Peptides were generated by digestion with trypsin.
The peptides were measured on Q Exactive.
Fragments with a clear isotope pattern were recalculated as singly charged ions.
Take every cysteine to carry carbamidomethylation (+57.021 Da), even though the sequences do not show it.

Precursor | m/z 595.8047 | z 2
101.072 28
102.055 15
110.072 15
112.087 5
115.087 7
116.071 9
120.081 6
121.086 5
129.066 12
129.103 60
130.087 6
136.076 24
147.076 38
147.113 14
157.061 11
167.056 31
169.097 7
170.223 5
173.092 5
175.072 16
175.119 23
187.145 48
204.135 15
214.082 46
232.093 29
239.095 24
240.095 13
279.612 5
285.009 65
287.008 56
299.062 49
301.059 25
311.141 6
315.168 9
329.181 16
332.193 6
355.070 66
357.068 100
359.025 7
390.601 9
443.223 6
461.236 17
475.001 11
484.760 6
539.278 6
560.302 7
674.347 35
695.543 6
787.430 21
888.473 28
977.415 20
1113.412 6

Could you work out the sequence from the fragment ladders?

The precursor sits at m/z 595.8047 with charge 2+, so the neutral mass is 1189.595 Da.

y series | from C-terminus | start H2O + H+ (19.018):
y1 147.113: +128.095 = K
y2 204.135: +57.022 = G
y3 332.193: +128.058 = Q
y4 461.236: +129.043 = E
y5 560.302: +99.066 = V
y6 674.347: +114.045 = N
y7 787.430: +113.083 = L/I
y8 888.473: +101.043 = T
Delta mass, final y ion to intact peptide (MH+): 302.13 = a gap, left open

With a proton (1.007) as the starting point, the b ladder from the N-terminus reads:
b2 175.072: +174.065 = perhaps S + S
b3 232.093: +57.021 = G

Given the precursor mass, the b ion at 232.093 and the y ion at 888.473 break bonds that are 71.04 apart: A

These singly charged ions give only part of the sequence: [gap 174.065]GATLNVEQGK. Each L may be isoleucine.

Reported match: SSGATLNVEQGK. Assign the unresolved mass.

- SS: calculated 174.064, observed 174.065
The whole peptide comes to 1189.594 Da, against 1189.595 measured.

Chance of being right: 0.99
Marked peaks:
- y1+ +K, 147.113
- y2+ +G, 204.135
- y3+ +Q, 332.193
- y4+ +E, 461.236
- y5+ +V, 560.302
- y6+ +N, 674.347
- y7+ +L, 787.430
- y8+ +T, 888.473
- b2+ +SS, 175.072
- b3+ +G, 232.093
- y1-H2O+, 129.103
- y1-NH3+, 130.087
- y3-NH3+, 315.168
- y4-H2O+, 443.223
- b2-H2O+, 157.061
- b3-H2O+, 214.082
- a2+, 147.076
- internal-TLN, 329.181
- imm Q, 101.072
- imm E, 102.055